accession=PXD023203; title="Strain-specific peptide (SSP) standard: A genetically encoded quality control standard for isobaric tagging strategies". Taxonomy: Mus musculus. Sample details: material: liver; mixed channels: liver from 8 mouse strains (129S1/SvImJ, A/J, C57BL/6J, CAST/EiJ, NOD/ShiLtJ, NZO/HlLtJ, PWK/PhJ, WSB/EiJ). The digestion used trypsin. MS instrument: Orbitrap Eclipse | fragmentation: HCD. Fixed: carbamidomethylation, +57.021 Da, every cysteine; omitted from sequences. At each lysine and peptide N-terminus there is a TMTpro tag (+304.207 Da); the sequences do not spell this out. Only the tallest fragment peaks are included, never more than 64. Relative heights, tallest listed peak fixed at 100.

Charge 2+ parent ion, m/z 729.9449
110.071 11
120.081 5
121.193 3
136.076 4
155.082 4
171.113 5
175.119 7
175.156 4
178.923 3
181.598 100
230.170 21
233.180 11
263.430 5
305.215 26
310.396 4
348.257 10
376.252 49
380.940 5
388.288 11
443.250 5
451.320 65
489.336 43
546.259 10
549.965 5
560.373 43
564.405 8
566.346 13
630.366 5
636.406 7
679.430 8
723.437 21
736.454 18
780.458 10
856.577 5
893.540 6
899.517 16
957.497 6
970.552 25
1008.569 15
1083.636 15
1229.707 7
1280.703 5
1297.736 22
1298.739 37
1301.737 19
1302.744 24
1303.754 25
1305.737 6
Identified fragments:
- y1 +K, 451.320
- y2 +D, 566.346
- y3 +L, 679.430
- y4 +G, 736.454
- y5 +Y, 899.517
- y6 +A, 970.552
- y7 +L, 1083.636
- b1 +A, 376.252
- b2 +L, 489.336
- b3 +A, 560.373
- b4 +Y, 723.437
- b5 +G, 780.458
- b6 +L, 893.540
- b7 +D, 1008.569
- a1, 348.257
- GL internal, 171.113
- Imm-Y, 136.076
- tag ion, 305.215
Rank 1: ALAYGLDK (0.75) / AIAYGLDK (0.20)